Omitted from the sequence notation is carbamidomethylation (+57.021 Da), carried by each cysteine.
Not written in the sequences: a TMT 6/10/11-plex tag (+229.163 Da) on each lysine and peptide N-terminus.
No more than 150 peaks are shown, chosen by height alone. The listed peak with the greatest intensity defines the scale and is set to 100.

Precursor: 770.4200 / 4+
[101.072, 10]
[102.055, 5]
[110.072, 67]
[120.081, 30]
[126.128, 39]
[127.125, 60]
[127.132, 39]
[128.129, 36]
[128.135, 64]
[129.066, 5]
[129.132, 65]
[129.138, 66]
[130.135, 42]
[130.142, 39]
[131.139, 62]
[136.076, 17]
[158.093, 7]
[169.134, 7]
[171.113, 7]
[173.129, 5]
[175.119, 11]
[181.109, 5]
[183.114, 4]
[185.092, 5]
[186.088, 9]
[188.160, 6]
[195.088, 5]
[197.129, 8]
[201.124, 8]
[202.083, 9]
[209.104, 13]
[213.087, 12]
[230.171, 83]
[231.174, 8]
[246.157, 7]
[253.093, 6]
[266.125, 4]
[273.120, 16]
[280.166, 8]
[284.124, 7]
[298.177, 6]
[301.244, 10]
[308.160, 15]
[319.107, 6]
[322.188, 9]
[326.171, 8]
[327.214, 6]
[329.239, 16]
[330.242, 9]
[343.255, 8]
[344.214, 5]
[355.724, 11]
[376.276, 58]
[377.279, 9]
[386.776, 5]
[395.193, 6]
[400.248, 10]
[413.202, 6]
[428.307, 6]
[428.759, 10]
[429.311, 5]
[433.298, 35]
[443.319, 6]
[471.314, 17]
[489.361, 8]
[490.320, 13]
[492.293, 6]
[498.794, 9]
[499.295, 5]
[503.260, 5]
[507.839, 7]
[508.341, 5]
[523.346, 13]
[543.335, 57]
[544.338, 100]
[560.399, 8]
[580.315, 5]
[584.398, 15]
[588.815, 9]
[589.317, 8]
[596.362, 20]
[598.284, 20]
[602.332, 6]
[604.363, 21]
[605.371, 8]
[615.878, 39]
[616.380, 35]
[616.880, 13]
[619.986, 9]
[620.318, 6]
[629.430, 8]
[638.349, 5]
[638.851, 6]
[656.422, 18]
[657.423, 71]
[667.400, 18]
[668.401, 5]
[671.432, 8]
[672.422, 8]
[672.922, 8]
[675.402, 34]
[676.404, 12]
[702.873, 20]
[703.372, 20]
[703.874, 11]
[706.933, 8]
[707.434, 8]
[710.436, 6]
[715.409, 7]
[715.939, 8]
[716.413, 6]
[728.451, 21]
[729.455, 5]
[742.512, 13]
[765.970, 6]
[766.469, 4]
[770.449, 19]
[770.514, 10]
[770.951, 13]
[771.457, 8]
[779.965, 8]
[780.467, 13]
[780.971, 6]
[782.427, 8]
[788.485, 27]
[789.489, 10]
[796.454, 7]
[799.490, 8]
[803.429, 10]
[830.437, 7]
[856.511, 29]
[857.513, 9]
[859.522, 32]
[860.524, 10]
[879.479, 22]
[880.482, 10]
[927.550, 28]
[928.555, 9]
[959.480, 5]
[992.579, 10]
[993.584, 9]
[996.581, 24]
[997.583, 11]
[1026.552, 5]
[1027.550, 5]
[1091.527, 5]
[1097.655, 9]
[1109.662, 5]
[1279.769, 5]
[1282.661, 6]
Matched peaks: y1 +K (376.276), y2 +G (433.298), y3 +Y (596.362), y4 +A (667.400), y5 +D (782.427), y6 +P (879.479), y7 +F (1026.552), y10 +GAQ (1282.661), b1 +L (343.255), b3 +GA (471.314), b4 +L (584.398), b5 +S (671.432), b6 +G (728.451), b7 +A (799.490), b8 +G (856.511), b9 +A (927.550), b11 +LG (1097.655), b6-H2O (710.436), a3 (443.319), internal-GAG (186.088), internal-GAH (266.125), internal-SGAG (273.120), internal-PDA (284.124), imm(Q) (101.072), imm(H) (110.072), imm(F) (120.081), imm(Y) (136.076), intact tag (230.171), reporter (126.128), reporter (127.125), reporter (127.132), reporter (128.129), reporter (128.135), reporter (129.132), reporter (129.138), reporter (130.135), reporter (130.142), reporter (131.139), intact tag iso1 (231.174), y1 iso1 (377.279), y4 iso1 (668.401), b6 iso1 (729.455), b8 iso1 (857.513), y6 iso1 (880.482), b9 iso1 (928.555), y7 iso1 (1027.550)
Assignment: LGALSGAGALGLASYGAHGAQFPDAYGK - high
Calculated monoisotopic mass: 3077.6340 Da; Mass error: +5.5 ppm; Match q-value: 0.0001; Taxon: Mus musculus

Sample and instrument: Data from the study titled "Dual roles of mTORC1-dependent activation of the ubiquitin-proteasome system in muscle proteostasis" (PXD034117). Source organism: Mus musculus. Experimental condition: material: skeletal muscle. Proteolysis was carried out with trypsin. Acquired on Q Exactive HF.